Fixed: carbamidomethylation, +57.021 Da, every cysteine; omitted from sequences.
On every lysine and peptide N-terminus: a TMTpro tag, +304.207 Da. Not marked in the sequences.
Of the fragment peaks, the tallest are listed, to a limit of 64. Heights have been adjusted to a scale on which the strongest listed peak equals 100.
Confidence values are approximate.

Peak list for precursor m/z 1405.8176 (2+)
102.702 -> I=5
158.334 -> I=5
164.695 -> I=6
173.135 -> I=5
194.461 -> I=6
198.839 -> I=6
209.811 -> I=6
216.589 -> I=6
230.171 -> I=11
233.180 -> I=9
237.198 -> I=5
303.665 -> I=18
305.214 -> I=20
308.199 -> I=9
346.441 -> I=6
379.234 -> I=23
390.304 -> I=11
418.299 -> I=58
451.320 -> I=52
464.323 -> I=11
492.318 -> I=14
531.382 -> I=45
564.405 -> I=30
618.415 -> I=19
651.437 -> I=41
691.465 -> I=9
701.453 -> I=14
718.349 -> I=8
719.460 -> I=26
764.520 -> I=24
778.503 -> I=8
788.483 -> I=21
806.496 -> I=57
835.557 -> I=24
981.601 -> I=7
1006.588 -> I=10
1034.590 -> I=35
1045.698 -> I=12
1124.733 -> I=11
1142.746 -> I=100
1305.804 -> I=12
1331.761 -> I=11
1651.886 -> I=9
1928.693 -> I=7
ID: LLSTSPMPTVSSYPPLAISLK, probability 99%
Calculated monoisotopic mass: 2809.6160 Da; Precursor error: +1.6 ppm; Intensity explained: 84%; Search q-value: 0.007; Species: Homo sapiens
Fragment assignments: 305.214 is cleaved tag | 308.199 is internal-PPL | 379.234 is internal-PPLA | 390.304 is a1 | 418.299 is b1 | 451.320 is y1 | 492.318 is internal-PPLAI | 531.382 is b2 | 564.405 is y2 | 618.415 is b3 | 651.437 is y3 | 691.465 is a4 | 701.453 is b4-H2O | 719.460 is b4 | 764.520 is y4 | 778.503 is a5 | 788.483 is b5-H2O | 806.496 is b5 | 835.557 is y5 | 1006.588 is a7 | 1034.590 is b7 | 1045.698 is y7 | 1124.733 is y8-H2O | 1142.746 is y8 | 1305.804 is y9 | 1331.761 is b10

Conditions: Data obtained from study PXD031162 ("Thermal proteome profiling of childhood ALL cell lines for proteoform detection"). Biological source: Homo sapiens. The sample: material: cells; health: childhood B cell precursor acute lymphoblastic leukemia; extract: soluble protein after heat treatment; fraction: 56. Digestion enzyme: trypsin. The measurements used Q Exactive HF as the mass spectrometer and HCD for fragmentation.